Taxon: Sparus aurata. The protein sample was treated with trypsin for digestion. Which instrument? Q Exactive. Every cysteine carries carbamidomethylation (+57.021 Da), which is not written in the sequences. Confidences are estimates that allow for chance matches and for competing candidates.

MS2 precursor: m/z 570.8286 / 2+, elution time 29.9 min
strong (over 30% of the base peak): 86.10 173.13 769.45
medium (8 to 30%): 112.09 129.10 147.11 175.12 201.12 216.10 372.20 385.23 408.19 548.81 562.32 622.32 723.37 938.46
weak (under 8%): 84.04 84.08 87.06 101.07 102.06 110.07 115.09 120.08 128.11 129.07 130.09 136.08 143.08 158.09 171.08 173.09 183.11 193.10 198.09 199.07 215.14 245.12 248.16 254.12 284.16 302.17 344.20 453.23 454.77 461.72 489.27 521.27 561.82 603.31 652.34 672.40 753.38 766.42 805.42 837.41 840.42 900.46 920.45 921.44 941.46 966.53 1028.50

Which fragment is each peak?
175.12 (y1 +R) | 672.40 (y6) | 769.45 (y7 +P) | 385.23 (y7++) | 216.10 (b2 +TN) | 372.20 (b3 +R) | 766.42 (b7) | 966.53 (b9 +IS) | 158.09 (y1-NH3) | 245.12 (y2-NH3) | 454.77 (y8-NH3++) | 198.09 (b2-H2O) | 199.07 (b2-NH3) | 344.20 (a3) | 561.82 (prec-H2O++) | 86.10 (immonium L/I) | 87.06 (immonium N) | 112.09 (immonium R-NH3)

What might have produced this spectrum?
TNRPPISISR
Confidence: confident
Probably mixed in: SITNTTLCTK, charge 2, m/z 569.79; its peaks: 147.11 (y1) | 201.12 (b2) | 248.16 (y2) | 302.17 (b3) | 408.19 (y3) | 521.27 (y4) | 622.32 (y5) | 723.37 (y6) | 837.41 (y7) | 938.46 (y8)